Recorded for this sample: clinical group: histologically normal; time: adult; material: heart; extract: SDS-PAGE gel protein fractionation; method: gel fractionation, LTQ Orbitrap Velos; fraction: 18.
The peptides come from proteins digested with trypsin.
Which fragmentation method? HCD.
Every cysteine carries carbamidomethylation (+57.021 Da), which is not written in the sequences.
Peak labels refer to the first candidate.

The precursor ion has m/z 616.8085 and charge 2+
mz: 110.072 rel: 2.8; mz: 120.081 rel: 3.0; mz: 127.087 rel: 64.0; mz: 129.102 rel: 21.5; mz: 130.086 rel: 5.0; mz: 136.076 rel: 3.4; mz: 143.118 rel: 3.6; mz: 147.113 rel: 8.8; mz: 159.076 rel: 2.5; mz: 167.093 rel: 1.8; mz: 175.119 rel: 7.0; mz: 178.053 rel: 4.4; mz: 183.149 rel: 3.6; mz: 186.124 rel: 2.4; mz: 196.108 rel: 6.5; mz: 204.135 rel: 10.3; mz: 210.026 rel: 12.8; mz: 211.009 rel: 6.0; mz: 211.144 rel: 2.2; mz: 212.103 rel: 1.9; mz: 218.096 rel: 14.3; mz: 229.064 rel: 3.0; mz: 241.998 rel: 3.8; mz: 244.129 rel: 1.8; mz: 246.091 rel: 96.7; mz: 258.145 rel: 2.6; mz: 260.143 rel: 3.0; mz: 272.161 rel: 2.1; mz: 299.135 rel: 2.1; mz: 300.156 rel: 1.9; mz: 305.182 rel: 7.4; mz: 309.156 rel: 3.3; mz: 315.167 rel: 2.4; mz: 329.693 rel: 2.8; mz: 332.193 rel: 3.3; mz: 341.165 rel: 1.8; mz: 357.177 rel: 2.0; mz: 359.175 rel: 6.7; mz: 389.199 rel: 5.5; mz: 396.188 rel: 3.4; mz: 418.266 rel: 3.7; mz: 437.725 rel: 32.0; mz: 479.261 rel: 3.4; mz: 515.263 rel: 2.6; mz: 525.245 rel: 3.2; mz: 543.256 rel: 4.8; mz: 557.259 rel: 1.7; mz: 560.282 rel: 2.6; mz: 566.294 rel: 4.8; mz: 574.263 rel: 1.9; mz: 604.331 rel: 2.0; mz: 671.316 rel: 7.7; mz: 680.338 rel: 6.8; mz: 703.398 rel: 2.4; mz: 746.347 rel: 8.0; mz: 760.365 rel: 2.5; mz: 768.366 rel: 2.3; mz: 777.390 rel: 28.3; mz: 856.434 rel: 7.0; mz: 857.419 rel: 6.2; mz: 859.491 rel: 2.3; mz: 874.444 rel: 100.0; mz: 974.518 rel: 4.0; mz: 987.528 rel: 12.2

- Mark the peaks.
  y1 (147.113) | y2 (204.135) | y3 (332.193) | y4 (479.261) | y5 (566.294) | y6 (680.338) | y7 (777.390) | y7^2 (389.199) | y8 (874.444) | y8^2 (437.725) | y9 (987.528) | b2 (246.091) | b3 (359.175) | y1-18 (129.102) | y1-17 (130.086) | y2-18 (186.124) | y3-17 (315.167) | y7-17 (760.365) | y8-18 (856.434) | y8-17 (857.419) | b3-18 (341.165) | a2 (218.096) | LP-28 internal (183.149) | LP internal (211.144) | PN internal (212.103) | PNS internal (299.135) | PPN internal (309.156) | PPNS internal (396.188) | PPNSF internal (543.256) | PNSFQ internal (574.263) | PPNSFQ internal (671.316) | immonium F (120.081)

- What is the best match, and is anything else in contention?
  1) [+43.0058]-AMLPPNSFQGK [0.99]

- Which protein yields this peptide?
  2,4-dienoyl-CoA reductase [(3E)-enoyl-CoA-producing], mitochondrial (DECR1, Q16698), residues 50 to 60.